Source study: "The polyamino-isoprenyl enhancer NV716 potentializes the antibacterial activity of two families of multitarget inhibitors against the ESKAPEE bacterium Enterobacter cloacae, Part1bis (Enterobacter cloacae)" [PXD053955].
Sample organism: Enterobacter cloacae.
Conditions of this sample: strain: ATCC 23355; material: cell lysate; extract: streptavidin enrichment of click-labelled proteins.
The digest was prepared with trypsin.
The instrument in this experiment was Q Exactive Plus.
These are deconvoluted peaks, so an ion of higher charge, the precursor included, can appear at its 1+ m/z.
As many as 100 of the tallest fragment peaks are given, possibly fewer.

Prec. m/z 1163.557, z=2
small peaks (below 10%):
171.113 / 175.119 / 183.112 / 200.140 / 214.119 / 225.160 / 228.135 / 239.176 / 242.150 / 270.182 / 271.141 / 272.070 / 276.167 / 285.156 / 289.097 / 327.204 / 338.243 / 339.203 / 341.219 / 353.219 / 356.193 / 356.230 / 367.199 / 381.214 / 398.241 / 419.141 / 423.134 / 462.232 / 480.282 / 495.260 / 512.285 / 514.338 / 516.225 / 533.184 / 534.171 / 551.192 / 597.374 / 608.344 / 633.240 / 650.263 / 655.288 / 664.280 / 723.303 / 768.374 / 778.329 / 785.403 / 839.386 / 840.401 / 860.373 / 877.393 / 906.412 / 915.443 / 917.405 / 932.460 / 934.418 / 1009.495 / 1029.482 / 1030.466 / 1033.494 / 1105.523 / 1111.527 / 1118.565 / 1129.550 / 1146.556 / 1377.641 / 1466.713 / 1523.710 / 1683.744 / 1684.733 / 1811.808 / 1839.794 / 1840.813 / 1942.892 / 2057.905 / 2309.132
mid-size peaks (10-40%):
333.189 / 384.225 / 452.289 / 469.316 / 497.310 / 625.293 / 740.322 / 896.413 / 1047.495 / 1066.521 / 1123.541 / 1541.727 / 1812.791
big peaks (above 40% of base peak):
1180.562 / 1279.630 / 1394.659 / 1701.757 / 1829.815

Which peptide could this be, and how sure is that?
1. LGVNIQC(+57.02)FDVGGGLGVDYEGTR - firm, 99%

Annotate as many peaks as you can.
1180.562 y(12); 1701.757 y(16); 1829.815 y(17); 1394.659 y(14); 1279.630 y(13); 1541.727 y(15); 625.293 y(5); 1812.791 y(17)-NH3; 896.413 y(8); 1123.541 y(11); 384.225 b(4); 740.322 y(6); 333.189 y(3); 1066.521 y(10); 497.310 b(5); 469.316 a(5); 1047.495 b(9); 271.141 internal GVN; 1009.495 y(9); 608.344 b(6)-NH3; 480.282 b(5)-NH3; 462.232 y(4); 200.140 internal NI-CO; 228.135 internal NI; 1146.556 b(10); 175.119 y(1); 270.182 b(3); 214.119 internal VN; 1942.892 y(18); 1811.808 y(17)-H2O; 551.192 internal QC(+57.02)FD; 356.230 a(4); 839.386 y(7); 906.412 y(17)-H2O++; 1030.466 b(9)-NH3; 367.199 b(4)-NH3; 768.374 b(7)-NH3; 356.193 internal NIQ; 785.403 b(7); 1684.733 y(16)-NH3; 423.134 internal C(+57.02)FD; 171.113 b(2); 289.097 internal QC(+57.02); 516.225 internal NIQC(+57.02); 1523.710 y(15)-H2O; 1683.744 y(16)-H2O; 1118.565 a(10); 276.167 y(2); 242.150 internal IQ; 932.460 b(8); 1377.641 y(14)-NH3; 327.204 internal VNI; 915.443 b(8)-NH3; 1029.482 b(9)-H2O; 285.156 internal GGGL; 723.303 y(6)-NH3; 1105.523 y(11)-H2O

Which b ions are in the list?
b2, b3, b4, b5, b7, b8, b9 and b10.

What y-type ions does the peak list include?
y1, y2, y3, y4, y5, y6, y7, y8, y9, y10, y11, y12, y13, y14, y15, y16, y17 and y18.

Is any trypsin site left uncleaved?
No, none.